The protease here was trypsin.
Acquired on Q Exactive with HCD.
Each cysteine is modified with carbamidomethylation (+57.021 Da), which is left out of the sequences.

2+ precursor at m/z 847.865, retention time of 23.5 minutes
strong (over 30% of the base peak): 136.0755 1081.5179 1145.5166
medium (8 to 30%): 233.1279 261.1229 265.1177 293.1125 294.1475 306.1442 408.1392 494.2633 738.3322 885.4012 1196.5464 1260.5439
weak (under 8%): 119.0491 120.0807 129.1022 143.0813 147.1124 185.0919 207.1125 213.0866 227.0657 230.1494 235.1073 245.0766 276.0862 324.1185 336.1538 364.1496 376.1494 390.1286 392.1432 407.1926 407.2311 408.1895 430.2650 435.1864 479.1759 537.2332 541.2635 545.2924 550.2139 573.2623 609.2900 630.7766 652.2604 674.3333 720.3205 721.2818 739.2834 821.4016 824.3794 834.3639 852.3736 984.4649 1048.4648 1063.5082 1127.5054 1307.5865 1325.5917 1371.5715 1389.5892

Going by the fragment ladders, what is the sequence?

The precursor at m/z 847.865, charge 2+, has a neutral mass of 1693.715 Da.

y-ion series, C-terminus onward, starting at 19.018 (water plus a proton):
y1 147.1124: +128.0946 = K
y2 294.1475: +147.0351 = M(+15.99)
y3 407.2311: +113.0836 = L/I
y4 494.2633: +87.0322 = S
y5 609.2900: +115.0267 = D
y6 738.3322: +129.0422 = E
y7 885.4012: +147.0690 = F
y8 1048.4648: +163.0636 = Y
y9 1145.5166: +97.0518 = P
y10 1260.5439: +115.0273 = D
y11 1389.5892: +129.0453 = E
Step from the final y ion to the whole peptide (MH+): 305.13 = an unassigned stretch

b ladder (N-terminus first), start = proton (1.007):
b2 143.0813: +142.0740 = possibly A + A
b3 306.1442: +163.0629 = Y
b4 435.1864: +129.0422 = E
b5 550.2139: +115.0275 = D

So far the sequence reads [gap 142.0740]YEDPYFEDSLM[Oxidation]K, with masses in place of the unread parts. Any L could be I.

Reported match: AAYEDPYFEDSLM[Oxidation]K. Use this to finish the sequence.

Gap 142.0740 -> AA (142.074)
Total: 1693.718 Da calculated, 1693.715 Da from the precursor.

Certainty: very strong, 99%
Fragment annotation: y1 (147.1124); y2 (294.1475); y3 (407.2311); y4 (494.2633); y5 (609.2900); y6 (738.3322); y7 (885.4012); y8 (1048.4648); y9 (1145.5166); y9²⁺ (573.2623); y10 (1260.5439); y10²⁺ (630.7766); y11 (1389.5892); b2 (143.0813); b3 (306.1442); b4 (435.1864); b5 (550.2139); y1-H2O (129.1022); y2-CH4SO (230.1494); y4-CH4SO (430.2650); y5-CH4SO (545.2924); y6-CH4SO (674.3333); y6-H2O (720.3205); y7-CH4SO (821.4016); y8-CH4SO (984.4649); y9-CH4SO (1081.5179); y9-H2O (1127.5054); y9-CH4SO²⁺ (541.2635); y10-CH4SO (1196.5464); y11-CH4SO (1325.5917); y11-H2O (1371.5715); a4 (407.1926); int. DP-CO (185.0919); int. AY-CO (207.1125); int. DP (213.0866); int. ED-H2O (227.0657); int. PY-CO (233.1279); int. AY (235.1073); int. ED (245.0766); int. PY (261.1229); int. YE-CO (265.1177); int. YE (293.1125); int. AYE (364.1496); int. DPY (376.1494); int. YED-H2O (390.1286); int. FED (392.1432); int. YED (408.1392); int. PYF (408.1895); int. AYED (479.1759); int. PYFE (537.2332); int. PYFED (652.2604); imm F (120.0807); imm Y (136.0755)